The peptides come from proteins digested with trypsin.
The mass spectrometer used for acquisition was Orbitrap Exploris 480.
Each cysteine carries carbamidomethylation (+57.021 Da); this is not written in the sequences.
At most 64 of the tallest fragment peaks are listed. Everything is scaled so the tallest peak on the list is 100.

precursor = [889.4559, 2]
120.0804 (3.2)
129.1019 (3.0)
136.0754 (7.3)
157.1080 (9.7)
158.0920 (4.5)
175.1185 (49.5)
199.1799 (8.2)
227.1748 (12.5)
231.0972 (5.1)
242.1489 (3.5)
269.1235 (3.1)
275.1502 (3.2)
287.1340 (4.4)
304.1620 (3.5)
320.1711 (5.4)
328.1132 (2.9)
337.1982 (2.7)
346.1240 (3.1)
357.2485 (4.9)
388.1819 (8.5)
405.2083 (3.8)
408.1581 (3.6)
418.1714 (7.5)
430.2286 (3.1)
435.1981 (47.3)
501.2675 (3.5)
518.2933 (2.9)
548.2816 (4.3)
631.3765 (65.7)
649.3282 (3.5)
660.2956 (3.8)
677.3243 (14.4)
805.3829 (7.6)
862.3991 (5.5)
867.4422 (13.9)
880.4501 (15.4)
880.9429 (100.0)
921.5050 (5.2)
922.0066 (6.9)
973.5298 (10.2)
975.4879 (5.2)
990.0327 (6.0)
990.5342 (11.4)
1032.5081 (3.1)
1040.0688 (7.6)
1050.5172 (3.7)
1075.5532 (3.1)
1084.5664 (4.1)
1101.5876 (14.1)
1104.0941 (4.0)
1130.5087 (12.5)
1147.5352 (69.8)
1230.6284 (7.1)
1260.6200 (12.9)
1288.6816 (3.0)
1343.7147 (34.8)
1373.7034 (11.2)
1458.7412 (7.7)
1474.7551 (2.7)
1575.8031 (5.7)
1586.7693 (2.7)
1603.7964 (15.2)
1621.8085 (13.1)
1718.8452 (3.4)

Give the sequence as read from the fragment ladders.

The precursor, m/z 889.4559 with charge state 2+, has neutral mass 1776.897 Da.

With water plus a proton (19.018) as the starting point, the y ladder from the C-terminus reads:
y1 175.1185: +156.1007 = R
y2 304.1620: +129.0435 = E
y3 405.2083: +101.0463 = T
y4 518.2933: +113.0850 = L/I
y5 631.3765: +113.0832 = L/I
y(n) 973.5298: +342.1533 = a gap, not read here
y(n) 1101.5876: +128.0578 = Q
y(n) 1230.6284: +129.0408 = E
y(n) 1343.7147: +113.0863 = L/I
y(n) 1458.7412: +115.0265 = D
y(n) 1621.8085: +163.0673 = Y
Gap from the last y ion to MH+: 156.10 = R

Stepping through the b ions from the N-terminus, beginning from a proton (1.007):
b2 320.1711: +319.1638 = tentatively R + Y, order unknown
b3 435.1981: +115.0270 = D
b4 548.2816: +113.0835 = L/I
b5 677.3243: +129.0427 = E
b6 805.3829: +128.0586 = Q
b7 862.3991: +57.0162 = G
b8 975.4879: +113.0888 = L/I
b9 1032.5081: +57.0202 = G
b10 1147.5352: +115.0271 = D
b11 1260.6200: +113.0848 = L/I
b12 1373.7034: +113.0834 = L/I
b13 1474.7551: +101.0517 = T
b14 1603.7964: +129.0413 = E
How far from the last b ion to MH+ minus water? 156.10 = R

Match: RYDLEQGLGDLLTER, calculated mass 1776.901 Da. Caveat: nothing in these steps tells L from I.

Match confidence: very high, 99%
Fragment ions: 136.0754 -> imm. Y, 157.1080 -> y1-H2O, 158.0920 -> y1-NH3, 175.1185 -> y1, 199.1799 -> internal-LL-CO, 227.1748 -> internal-LL, 231.0972 -> internal-TE, 287.1340 -> y2-NH3, 304.1620 -> y2, 320.1711 -> b2, 388.1819 -> y3-NH3, 405.2083 -> y3, 418.1714 -> b3-NH3, 435.1981 -> b3, 501.2675 -> y4-NH3, 518.2933 -> y4, 548.2816 -> b4, 631.3765 -> y5, 649.3282 -> a5, 660.2956 -> b5-NH3, 677.3243 -> b5, 805.3829 -> b6, 862.3991 -> b7, 880.4501 -> parent-H2O++, 880.9429 -> parent-NH3++, 973.5298 -> y9, 975.4879 -> b8, 1032.5081 -> b9, 1084.5664 -> y10-NH3, 1101.5876 -> y10, 1130.5087 -> b10-NH3, 1147.5352 -> b10, 1230.6284 -> y11, 1260.6200 -> b11, 1343.7147 -> y12, 1373.7034 -> b12, 1458.7412 -> y13, 1474.7551 -> b13, 1575.8031 -> a14, 1586.7693 -> b14-NH3, 1603.7964 -> b14, 1621.8085 -> y14